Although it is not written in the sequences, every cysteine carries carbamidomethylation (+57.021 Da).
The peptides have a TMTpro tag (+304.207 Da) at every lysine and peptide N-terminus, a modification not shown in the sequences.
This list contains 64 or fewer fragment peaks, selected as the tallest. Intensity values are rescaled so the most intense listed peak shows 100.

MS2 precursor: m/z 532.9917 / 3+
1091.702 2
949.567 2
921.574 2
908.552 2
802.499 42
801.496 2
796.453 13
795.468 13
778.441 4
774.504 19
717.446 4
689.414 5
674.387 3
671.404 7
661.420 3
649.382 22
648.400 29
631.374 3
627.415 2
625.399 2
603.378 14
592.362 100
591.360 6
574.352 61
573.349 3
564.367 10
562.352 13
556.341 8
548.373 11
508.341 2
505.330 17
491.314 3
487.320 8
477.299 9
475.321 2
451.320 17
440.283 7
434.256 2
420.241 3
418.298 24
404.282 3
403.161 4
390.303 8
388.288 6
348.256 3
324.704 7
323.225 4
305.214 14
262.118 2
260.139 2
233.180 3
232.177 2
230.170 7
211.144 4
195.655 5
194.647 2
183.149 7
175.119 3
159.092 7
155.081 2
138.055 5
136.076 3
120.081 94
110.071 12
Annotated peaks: 451.320 y1 +K | 648.400 y3 +NT(-h2o) | 324.704 y3++ | 795.468 y4 +F | 908.552 y5 +L | 418.298 b1 +I | 505.330 b2 +S | 592.362 b3 +S | 689.414 b4 +P | 802.499 b5 +L | 949.567 b6 +F | 631.374 y3-NH3 | 778.441 y4-NH3 | 487.320 b2-H2O | 574.352 b3-H2O | 671.404 b4-H2O | 390.303 a1 | 564.367 a3 | 661.420 a4 | 774.504 a5 | 921.574 a6 | 183.149 int(PL-CO) | 211.144 int(PL) | 262.118 int(FN) | 120.081 imm F | 305.214 tag ion
Possible sequences:
1) ISSPLFNT(-h2o)K, high
PTMs: dehydration on T8 | Monoisotopic mass: 1595.9532 Da | Mass error: +0.0 ppm | Bonds covered: 7 of 8 | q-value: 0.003 | From protein: UDP-N-acetylglucosamine--peptide N-acetylglucosaminyltransferase 110 kDa subunit (Ogt, P56558) | Position in protein: 992-1000 | Precursor neutral mass: 1595.953 Da

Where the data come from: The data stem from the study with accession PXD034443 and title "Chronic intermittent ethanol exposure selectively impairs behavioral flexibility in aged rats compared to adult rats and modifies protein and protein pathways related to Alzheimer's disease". Taxon: Rattus norvegicus. Experimental condition: material: hippocampus; time: young adult (8 weeks old at start); tmt mix: ethanol gavage and water gavage rats; fraction: 21. The protease used was trypsin. Run on Q Exactive HF.